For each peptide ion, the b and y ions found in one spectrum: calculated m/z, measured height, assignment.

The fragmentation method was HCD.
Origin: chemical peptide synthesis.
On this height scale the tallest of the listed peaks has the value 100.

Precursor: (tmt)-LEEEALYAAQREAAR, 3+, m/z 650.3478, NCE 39
```text
1. [175.119,100%] y1
2. [801.433,78%] y7
3. [730.395,56%] y6
4. [914.503,41%] b6
5. [317.193,36%] y3
6. [610.331,28%] y11 2+
7. [601.339,27%] b3
8. [343.254,26%] b1
9. [472.297,23%] b2
10. [446.236,22%] y4
11. [887.962,21%] b14 2+
12. [803.895,20%] y14 2+
13. [674.852,16%] y12 2+
14. [739.373,16%] y13 2+
15. [852.444,11%] b13 2+
16. [436.738,9%] y8 2+
17. [602.337,9%] y5
18. [816.925,9%] b12 2+
19. [246.156,8%] y2
20. [518.270,7%] y9 2+
21. [574.812,6%] y10 2+
22. [1077.567,6%] b7
23. [752.404,5%] b11 2+
24. [301.672,4%] y5 2+
25. [1148.617,4%] y10
26. [872.470,3%] y8
27. [1035.533,3%] y9
28. [1219.654,2%] y11
```

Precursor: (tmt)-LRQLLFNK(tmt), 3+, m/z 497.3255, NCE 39
```text
1. [637.387,100%] y3
2. [490.319,91%] y2
3. [376.276,46%] y1
4. [250.181,30%] b2 2+
5. [427.295,30%] b5 2+
6. [370.753,29%] b4 2+
7. [314.211,27%] b3 2+
8. [750.471,24%] y4
9. [499.355,19%] b2
10. [500.829,18%] b6 2+
11. [557.850,18%] b7 2+
12. [343.254,9%] b1
13. [853.582,9%] b5
14. [740.498,7%] b4
15. [863.555,6%] y5
16. [574.361,4%] y7 2+
17. [991.614,4%] y6
18. [1000.651,4%] b6
19. [1114.693,4%] b7
20. [319.197,3%] y3 2+
21. [627.414,2%] b3
```

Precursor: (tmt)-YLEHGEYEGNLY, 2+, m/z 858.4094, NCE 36
```text
1. [479.745,100%] b6 2+
2. [635.360,92%] b3
3. [772.419,27%] b4
4. [561.277,25%] b7 2+
5. [958.483,25%] b6
6. [506.318,21%] b2
7. [625.798,19%] b8 2+
8. [393.234,17%] b1
9. [654.309,17%] b9 2+
10. [829.441,14%] b5
11. [711.330,8%] b10 2+
12. [182.081,4%] y1
13. [295.165,4%] y2
14. [1121.547,4%] b7
15. [1250.589,3%] b8
16. [1307.611,2%] b9
17. [1421.653,2%] b10
18. [767.872,1%] b11 2+
```

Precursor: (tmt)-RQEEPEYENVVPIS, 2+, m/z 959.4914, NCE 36
```text
1. [752.367,100%] b10 2+
2. [645.812,88%] b8 2+
3. [316.187,69%] y3
4. [772.415,31%] b4
5. [801.902,27%] b11 2+
6. [581.291,19%] b7 2+
7. [1404.653,19%] y12
8. [219.134,15%] y2
9. [998.510,15%] b6
10. [643.372,12%] b3
11. [386.271,8%] b1
12. [415.255,8%] y4
13. [1290.616,8%] b8
14. [1503.728,8%] b10
15. [1602.796,8%] b11
```

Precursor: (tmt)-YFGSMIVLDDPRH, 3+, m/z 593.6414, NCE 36
```text
1. [409.231,100%] y3
2. [815.396,34%] b5
3. [684.355,27%] b4
4. [928.480,12%] b6
5. [752.369,9%] y6
6. [156.077,7%] y1
7. [851.437,7%] y7
8. [639.284,6%] y5
9. [597.323,5%] b3
10. [393.234,4%] b1
11. [205.119,3%] y3 2+
12. [376.688,2%] y6 2+
13. [524.258,2%] y4
14. [540.302,2%] b2
15. [1027.548,2%] b7
16. [964.521,1%] y8
```